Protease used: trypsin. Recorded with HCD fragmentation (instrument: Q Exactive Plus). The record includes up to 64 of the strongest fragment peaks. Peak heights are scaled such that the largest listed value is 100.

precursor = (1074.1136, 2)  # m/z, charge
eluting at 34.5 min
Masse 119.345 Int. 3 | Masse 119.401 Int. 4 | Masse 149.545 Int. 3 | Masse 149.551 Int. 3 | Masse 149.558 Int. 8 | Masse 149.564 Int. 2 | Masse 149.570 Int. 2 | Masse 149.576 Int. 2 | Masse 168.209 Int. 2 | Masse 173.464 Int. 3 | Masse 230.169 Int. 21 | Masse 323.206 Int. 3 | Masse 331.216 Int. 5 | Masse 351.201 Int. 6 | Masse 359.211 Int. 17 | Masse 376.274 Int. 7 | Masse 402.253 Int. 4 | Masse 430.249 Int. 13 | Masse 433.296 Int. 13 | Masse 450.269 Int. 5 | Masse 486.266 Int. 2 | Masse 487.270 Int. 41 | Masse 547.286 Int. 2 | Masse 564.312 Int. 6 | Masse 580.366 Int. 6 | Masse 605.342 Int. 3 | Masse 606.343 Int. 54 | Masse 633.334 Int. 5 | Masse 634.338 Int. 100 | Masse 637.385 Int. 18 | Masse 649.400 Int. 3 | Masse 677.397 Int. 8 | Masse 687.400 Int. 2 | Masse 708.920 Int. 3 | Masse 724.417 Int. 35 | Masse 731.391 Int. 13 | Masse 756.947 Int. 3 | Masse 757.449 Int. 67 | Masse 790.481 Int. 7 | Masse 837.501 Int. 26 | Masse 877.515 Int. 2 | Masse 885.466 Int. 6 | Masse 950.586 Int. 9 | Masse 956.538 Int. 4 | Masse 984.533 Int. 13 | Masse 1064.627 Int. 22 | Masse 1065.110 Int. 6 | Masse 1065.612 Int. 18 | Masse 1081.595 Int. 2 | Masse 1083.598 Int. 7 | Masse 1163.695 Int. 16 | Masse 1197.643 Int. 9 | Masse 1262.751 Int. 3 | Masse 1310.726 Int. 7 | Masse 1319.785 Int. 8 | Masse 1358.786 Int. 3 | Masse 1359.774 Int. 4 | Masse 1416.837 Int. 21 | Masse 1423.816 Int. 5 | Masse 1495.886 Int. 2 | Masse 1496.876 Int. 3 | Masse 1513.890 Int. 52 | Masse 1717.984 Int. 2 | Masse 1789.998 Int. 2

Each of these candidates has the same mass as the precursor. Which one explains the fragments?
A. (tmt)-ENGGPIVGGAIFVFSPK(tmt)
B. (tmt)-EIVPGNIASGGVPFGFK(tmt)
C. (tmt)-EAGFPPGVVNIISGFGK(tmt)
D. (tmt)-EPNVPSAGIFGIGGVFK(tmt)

Chosen: C ((tmt)-EAGFPPGVVNIISGFGK(tmt)). Matched b and y ions by option: 3 for A, 3 for B, 26 for C and 2 for D.

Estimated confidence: 0.99
Peak labels:
* 230.169 = whole tag
* 331.216 = a1
* 351.201 = int. PPGV
* 359.211 = b1
* 376.274 = y1
* 402.253 = a2
* 430.249 = b2
* 433.296 = y2
* 450.269 = int. PPGVV
* 487.270 = b3
* 564.312 = int. PPGVVN
* 580.366 = y3
* 606.343 = a4
* 634.338 = b4
* 637.385 = y4
* 708.920 = y12^2
* 724.417 = y5
* 731.391 = b5
* 757.449 = y13^2
* 837.501 = y6
* 885.466 = b7
* 950.586 = y7
* 956.538 = a8
* 984.533 = b8
* 1064.627 = y8
* 1065.110 = precursor-H2O^2
* 1083.598 = b9
* 1163.695 = y9
* 1197.643 = b10
* 1310.726 = b11
* 1319.785 = y11
* 1416.837 = y12
* 1423.816 = b12
* 1495.886 = y13-H2O
* 1496.876 = y13-NH3
* 1513.890 = y13
* 1717.984 = y15